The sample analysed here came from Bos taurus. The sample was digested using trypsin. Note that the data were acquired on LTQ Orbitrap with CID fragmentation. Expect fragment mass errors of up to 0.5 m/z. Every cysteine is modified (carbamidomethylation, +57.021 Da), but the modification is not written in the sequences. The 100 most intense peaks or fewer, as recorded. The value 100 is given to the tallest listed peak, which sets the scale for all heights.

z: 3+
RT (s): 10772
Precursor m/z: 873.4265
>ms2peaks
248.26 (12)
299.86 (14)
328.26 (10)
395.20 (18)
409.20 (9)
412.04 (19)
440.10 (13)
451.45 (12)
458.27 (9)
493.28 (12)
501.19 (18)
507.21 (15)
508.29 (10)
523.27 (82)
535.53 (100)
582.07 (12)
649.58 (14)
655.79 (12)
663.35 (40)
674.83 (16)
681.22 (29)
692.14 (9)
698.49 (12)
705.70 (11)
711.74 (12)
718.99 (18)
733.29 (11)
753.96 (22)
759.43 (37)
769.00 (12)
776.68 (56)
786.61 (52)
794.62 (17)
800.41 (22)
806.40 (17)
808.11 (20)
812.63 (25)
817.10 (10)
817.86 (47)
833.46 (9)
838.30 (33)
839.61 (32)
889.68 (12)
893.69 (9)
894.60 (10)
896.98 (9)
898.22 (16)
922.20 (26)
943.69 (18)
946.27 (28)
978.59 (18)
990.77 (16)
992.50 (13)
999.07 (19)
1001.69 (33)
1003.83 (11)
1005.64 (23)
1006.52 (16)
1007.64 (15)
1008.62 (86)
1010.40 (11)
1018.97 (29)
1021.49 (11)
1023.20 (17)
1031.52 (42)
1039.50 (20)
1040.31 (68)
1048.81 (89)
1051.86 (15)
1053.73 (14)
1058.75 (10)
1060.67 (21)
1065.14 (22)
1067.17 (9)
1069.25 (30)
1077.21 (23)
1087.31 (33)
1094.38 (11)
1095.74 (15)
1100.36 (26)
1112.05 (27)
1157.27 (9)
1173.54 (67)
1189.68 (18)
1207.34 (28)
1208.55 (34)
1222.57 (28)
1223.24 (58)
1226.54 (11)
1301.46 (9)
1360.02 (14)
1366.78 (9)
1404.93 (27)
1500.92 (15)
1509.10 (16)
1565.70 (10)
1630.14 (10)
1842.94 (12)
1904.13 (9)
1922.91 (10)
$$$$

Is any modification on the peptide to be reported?
No modification to report.

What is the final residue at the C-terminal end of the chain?
Residue: arginine (R).

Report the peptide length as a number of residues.
Peptide length = 21 residues.

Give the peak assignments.
y4 535.53
y5 663.35
y6 776.68
y7 889.68
y8 1018.97
y13 2+ 806.40
y15 2+ 943.69
y17 2+ 1048.81
b2 248.26
b3 395.20
b4 523.27
b8 1008.62
b10 1226.54
b15 1842.94
b15 2+ 922.20
b16 2+ 978.59
b19 2+ 1173.54
y8-NH3 1001.69

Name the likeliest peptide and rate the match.
#1 SCFQPLFQFADMQEIIQNFVR (confidence 99%)

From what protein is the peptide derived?
Protein NDRG2 (NDRG2, Q3ZBA8), residues 63 to 83.

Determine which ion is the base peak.
Peak m/z 535.53 -> y4: the last 4 residues (NFVR), charge 1+.

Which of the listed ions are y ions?
y4, y5, y6, y7, y8, y13, y15 and y17.

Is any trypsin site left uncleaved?
Count: 0.